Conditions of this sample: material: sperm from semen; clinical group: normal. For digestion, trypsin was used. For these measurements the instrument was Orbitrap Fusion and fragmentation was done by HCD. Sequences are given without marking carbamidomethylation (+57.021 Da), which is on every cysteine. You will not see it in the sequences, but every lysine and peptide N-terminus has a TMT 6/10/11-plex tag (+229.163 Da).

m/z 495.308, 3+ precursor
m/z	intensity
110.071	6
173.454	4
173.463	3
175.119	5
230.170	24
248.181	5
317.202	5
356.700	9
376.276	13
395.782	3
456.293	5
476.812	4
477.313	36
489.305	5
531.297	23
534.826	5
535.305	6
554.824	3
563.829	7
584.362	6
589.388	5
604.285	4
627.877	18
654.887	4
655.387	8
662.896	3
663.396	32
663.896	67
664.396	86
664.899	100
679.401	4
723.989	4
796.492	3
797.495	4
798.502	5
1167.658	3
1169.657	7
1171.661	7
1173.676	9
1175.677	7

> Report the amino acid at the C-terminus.
K, that is, lysine.

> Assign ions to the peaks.
376.276	y1
395.782	y3++
477.313	y4++
534.826	y5++
584.362	y6++
317.202	b1
531.297	b3
554.824	b6++
489.305	precursor-H2O+++
230.170	intact tag

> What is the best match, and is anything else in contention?
SVDYGKK (almost certain, 99%)

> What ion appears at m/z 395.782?
m/z 395.782 is identified as y3++, representing the last 3 residues (GKK), charge 2+.

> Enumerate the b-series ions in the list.
b1, b3 and b6.

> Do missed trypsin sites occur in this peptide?
Yes; the enzyme missed 1, after K6.